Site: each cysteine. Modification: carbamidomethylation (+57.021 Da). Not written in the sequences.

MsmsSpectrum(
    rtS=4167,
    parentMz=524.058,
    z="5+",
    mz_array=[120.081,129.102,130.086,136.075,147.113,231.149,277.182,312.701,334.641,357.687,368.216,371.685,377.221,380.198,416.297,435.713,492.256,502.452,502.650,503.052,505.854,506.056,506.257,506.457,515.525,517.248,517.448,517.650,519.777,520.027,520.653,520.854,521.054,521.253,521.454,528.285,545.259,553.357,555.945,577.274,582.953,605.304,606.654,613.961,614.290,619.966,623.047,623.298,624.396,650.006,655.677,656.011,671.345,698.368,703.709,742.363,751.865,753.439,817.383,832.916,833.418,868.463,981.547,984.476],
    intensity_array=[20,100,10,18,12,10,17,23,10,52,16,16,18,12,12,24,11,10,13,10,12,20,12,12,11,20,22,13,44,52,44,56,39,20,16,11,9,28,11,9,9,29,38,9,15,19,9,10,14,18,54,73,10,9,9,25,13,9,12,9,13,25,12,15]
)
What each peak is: {"147.113": "y1", "751.865": "y12 2+", "817.383": "y13 2+", "545.259": "y13 3+", "582.953": "y14 3+", "605.304": "b5", "742.363": "b6", "371.685": "b6 2+", "435.713": "b7 2+", "492.256": "b8 2+", "129.102": "y1-H2O", "130.086": "y1-NH3", "520.653": "p-NH3 5+", "136.075": "imm(Y)", "520.854": "p-NH3 5+ isotope", "521.054": "p-NH3 5+ 2nd isotope", "521.253": "p-NH3 5+ 3rd isotope"}
Plausible peptides:
  ADRVYHQLMGHRPQLENLLCK and a calcium ion in place of two protons (+37.947 Da), position not fixed by the fragments [0.40]
Observed mass: 2615.254 Da

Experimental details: enzyme=trypsin. The mass spectrometer used was Orbitrap Exploris 480, with HCD as the fragmentation method.